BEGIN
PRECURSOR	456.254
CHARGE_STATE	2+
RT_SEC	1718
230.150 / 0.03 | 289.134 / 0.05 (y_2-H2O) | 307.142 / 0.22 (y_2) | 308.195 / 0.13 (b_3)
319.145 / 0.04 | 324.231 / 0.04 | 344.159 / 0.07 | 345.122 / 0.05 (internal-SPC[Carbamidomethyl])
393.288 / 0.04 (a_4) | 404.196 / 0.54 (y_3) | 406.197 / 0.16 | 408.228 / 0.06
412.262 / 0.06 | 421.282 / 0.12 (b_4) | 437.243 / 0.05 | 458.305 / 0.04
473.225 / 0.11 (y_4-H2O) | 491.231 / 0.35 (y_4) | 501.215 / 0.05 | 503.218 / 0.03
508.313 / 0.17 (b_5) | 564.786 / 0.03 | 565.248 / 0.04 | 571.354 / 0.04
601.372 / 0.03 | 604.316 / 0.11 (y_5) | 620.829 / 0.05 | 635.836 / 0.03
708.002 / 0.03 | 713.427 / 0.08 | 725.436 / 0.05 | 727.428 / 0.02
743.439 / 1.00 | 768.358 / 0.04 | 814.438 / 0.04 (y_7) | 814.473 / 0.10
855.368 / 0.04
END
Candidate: PPILSPC[Carbamidomethyl]K, 98%
Calculated mass: 910.4946 Da
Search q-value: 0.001
Neutral mass: 910.493 Da
Specificity: one end was not made by the enzyme
Order not fixed by the main ion series: P2-I3, C7-K8

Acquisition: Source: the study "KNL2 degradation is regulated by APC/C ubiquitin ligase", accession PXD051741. Sample organism: Arabidopsis thaliana. Experimental condition: extract: IgG bead affinity purification, in-gel tryptic digest. The digestion used trypsin. Measurements were performed with maXis as the instrument.